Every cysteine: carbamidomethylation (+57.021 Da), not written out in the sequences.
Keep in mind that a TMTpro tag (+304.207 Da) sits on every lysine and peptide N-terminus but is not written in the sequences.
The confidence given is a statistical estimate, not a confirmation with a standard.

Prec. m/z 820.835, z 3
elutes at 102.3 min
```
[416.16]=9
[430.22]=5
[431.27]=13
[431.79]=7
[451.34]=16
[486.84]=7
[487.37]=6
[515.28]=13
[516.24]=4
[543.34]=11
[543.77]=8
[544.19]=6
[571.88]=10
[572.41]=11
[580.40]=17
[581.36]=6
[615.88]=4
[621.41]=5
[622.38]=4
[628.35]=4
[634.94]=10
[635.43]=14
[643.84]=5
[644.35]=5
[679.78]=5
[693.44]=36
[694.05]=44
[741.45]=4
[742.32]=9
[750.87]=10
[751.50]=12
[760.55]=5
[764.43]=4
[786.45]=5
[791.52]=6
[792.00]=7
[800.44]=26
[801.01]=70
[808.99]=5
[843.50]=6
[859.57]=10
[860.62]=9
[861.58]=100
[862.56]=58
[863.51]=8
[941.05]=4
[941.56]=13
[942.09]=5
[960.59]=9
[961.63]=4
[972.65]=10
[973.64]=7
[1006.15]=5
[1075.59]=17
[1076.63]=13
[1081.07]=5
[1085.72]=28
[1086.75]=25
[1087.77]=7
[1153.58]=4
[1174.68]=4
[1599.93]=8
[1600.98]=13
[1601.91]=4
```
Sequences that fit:
#1 LTQLVLIGSGVDVPALEK (prob. 0.99)
PTMs: only the fixed ones
Share of listed intensity explained: 56%
Taxon: Streptomyces formicae
Identified fragments: 451.34 -> y1, 580.40 -> y2, 693.44 -> y3, 764.43 -> y4, 861.58 -> y5, 431.27 -> y5^2, 960.59 -> y6, 1075.59 -> y7, 1174.68 -> y8, 760.55 -> b4, 859.57 -> b5, 972.65 -> b6, 1085.72 -> b7, 543.34 -> b7^2, 571.88 -> b8^2, 643.84 -> b10^2, 750.87 -> b12^2, 1599.93 -> b13, 800.44 -> b13^2, 941.56 -> b16^2, 843.50 -> y5-H2O, 634.94 -> b10-H2O^2, 791.52 -> b13-H2O^2, 581.36 -> y2 M+1, 862.56 -> y5 M+1, 961.63 -> y6 M+1, 973.64 -> b6 M+1, 1076.63 -> y7 M+1

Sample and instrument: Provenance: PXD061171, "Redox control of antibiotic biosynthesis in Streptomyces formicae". The sample was obtained from Streptomyces formicae. Sample details: material: whole-cell biomass; medium: SFM agar; time: 5 days growth. Proteolysis: trypsin. Instrument: Orbitrap Eclipse; fragmentation: CID. Fragment m/z values are accurate only to about 0.5.